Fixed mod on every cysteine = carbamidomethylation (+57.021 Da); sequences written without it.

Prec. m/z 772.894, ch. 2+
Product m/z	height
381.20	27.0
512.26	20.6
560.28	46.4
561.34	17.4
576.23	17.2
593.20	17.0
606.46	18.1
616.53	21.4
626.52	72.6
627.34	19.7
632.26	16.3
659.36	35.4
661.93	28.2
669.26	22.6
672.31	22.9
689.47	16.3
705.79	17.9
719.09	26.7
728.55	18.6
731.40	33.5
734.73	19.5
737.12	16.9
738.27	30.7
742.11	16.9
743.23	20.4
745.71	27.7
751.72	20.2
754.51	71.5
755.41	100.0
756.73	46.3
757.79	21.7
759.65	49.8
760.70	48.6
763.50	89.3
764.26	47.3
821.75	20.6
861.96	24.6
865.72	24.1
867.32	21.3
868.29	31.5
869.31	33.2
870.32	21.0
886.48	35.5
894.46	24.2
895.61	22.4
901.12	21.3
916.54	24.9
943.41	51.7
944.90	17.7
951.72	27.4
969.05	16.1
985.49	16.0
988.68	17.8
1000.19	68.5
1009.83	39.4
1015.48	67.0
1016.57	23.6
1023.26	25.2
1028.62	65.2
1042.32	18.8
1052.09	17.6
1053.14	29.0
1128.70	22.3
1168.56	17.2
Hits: {"EGTEIENLVNALDK": 0.90}
Intensity explained: 14% | Backbone bonds with an ion: 5 of 13 | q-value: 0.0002 | Protein match: Methenyltetrahydrofolate synthase domain-containing protein (KP509_27G024200, A0A8T2RH67) | Neutral mass: 1543.773 Da | Stretches of unproven order: E1-E4, N7-L8, N10-K14
Matched peaks: b5-H2O at 512.26 | y5 at 560.28 | y5 13C at 561.34 | y6 at 659.36 | y8 at 886.48 | b9 at 985.49 | y9 at 1015.48 | y9 13C at 1016.57 | y10 at 1128.70

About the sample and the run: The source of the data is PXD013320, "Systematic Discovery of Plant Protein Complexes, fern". The biological material was derived from Ceratopteris richardii. Sample conditions: run type: fraction series; material: frond extract; extract: native extract, size exclusion chromatography. The peptides come from proteins digested with trypsin. These spectra were measured on Orbitrap Fusion. Fragments were measured at unit resolution, so match them within 0.5 m/z.